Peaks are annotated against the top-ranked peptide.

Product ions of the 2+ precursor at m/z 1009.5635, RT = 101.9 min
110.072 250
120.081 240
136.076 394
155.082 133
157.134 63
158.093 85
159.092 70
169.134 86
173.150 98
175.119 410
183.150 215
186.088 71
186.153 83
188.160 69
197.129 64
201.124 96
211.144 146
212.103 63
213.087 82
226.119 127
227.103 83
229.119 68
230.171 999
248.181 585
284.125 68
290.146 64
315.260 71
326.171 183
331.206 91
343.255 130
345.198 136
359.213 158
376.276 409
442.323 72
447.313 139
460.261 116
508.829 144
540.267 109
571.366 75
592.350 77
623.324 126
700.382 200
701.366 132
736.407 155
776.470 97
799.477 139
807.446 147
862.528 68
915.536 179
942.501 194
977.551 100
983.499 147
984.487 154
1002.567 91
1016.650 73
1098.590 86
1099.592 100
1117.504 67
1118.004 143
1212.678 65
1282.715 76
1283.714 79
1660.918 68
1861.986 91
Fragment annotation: {"y1+ +R": 175.119, "y3+ +GV": 331.206, "y10+": 942.501, "y12+ +GV": 1098.590, "y14+ +AL": 1282.715, "b1+ +[+229.1629]-E": 359.213, "b2+ +T": 460.261, "b3+ +Y": 623.324, "b4+ +L": 736.407, "b5+ +A": 807.446, "b7+ +LG": 977.551, "y1-NH3+": 158.093, "b10-H2O+": 1212.678, "b11-H2O+": 1283.714, "int. PGA": 226.119, "immonium Y": 136.076, "tag ion": 230.171, "y12+ iso1": 1099.592}
Peptide matches:
1. [+229.1629]-ETYLALGVPGASVAEGVR | 99%
Mass error: +3.8 ppm
Share of listed intensity explained: 37%
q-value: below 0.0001

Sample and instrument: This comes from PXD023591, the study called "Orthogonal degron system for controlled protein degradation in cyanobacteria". Species: Synechococcus elongatus PCC 7942 = FACHB-805. Acetone precipitation, TFE-assisted reduction/alkylation, trypsin/LysC digestion, C18 StageTip cleanup, TMT labelling and pooling; nanoLC C18 125-min gradient on Q Exactive HF-X, top-15 HCD DDA. Sample details: strain: PCC 7942; method: TMT labelling, nanoLC-MS/MS Q Exactive HF-X, HCD DDA; mixed conditions: uninduced, 2 h induced, 4 h induced degron system (3 replicates each). Digestion protease: trypsin.